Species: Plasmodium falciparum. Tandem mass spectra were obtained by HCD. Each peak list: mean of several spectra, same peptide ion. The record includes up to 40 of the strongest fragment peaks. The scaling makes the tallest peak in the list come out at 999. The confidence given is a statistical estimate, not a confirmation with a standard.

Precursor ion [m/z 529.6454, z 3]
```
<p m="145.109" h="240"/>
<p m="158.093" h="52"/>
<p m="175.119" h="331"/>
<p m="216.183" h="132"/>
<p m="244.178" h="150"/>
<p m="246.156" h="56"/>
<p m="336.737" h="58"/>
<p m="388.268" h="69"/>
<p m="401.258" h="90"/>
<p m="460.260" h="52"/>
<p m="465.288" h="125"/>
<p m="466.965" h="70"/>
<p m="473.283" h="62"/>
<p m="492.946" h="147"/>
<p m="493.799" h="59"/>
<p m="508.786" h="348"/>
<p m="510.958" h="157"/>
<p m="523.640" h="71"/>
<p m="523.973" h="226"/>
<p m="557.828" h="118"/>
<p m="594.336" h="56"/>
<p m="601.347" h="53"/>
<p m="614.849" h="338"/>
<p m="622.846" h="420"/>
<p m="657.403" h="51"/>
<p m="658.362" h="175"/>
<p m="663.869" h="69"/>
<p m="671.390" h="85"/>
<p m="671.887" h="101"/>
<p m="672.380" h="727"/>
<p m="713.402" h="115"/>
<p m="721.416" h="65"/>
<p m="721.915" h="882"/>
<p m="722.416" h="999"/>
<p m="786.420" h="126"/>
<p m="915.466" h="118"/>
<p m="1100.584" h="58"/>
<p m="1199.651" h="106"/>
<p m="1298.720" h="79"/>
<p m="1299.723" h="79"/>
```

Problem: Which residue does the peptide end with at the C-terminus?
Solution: R (arginine).

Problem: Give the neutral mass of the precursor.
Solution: The value is 1585.914 Da, the product of (m/z − 1.00728) and 3.

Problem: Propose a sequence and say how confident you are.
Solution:
- [iTRAQ4plex]-VVGK[iTRAQ4plex]EQGQNLAR - 99%

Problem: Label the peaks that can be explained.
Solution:
* 145.11 = tag ion
* 158.09 = y1-NH3
* 175.12 = y1
* 216.18 = a1
* 244.18 = b1
* 246.16 = y2
* 336.74 = b4++
* 401.26 = b5++
* 465.29 = b6++
* 473.28 = y4
* 493.80 = b7++
* 523.64 = precursor-H2O+++
* 523.97 = precursor-NH3+++
* 557.83 = b8++
* 594.34 = y9++
* 601.35 = y5
* 614.85 = b9++
* 622.85 = y10++
* 658.36 = y6
* 663.87 = y11-NH3++
* 671.39 = b10++
* 671.89 = b10++ 13C
* 672.38 = y11++
* 786.42 = y7
* 915.47 = y8

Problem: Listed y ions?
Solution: y1, y2, y4, y5, y6, y7, y8, y9, y10 and y11.

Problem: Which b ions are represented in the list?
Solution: b1, b4, b5, b6, b7, b8, b9 and b10.

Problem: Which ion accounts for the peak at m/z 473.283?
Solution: The ion y4 gives the peak at m/z 473.283; it corresponds to the last 4 residues (NLAR), charge 1+.